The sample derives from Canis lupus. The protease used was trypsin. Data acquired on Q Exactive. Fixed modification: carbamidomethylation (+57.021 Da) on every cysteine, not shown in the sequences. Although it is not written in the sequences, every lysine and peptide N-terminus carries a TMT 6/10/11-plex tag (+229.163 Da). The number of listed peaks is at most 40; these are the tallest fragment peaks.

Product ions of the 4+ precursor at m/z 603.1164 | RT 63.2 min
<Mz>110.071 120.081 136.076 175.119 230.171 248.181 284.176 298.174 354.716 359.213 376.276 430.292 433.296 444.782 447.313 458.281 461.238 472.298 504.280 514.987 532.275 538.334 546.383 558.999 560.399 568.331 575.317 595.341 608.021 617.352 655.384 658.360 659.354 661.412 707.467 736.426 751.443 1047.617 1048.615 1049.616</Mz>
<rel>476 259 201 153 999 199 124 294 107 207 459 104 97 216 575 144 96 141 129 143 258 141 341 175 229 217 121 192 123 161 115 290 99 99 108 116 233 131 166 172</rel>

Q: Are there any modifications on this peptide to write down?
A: No modification to report.

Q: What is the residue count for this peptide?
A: 13 residues.

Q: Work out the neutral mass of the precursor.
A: 2408.436 Da, the result of (m/z minus 1.00728) times 4.

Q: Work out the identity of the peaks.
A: imm F (120.081), intact tag (230.171), y1 (376.276), b4^2 (444.782), y2 (447.313), b8^3 (514.987), y3 (560.399), b9^3 (568.331), b10^3 (617.352), y4 (707.467)

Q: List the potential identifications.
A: KSVDKAPECFLAK
P(correct): 0.99
Alternative assignments: none close

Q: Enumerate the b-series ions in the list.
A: b4, b8, b9 and b10.

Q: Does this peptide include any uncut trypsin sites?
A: 2; cleavage was missed after K1 and K5.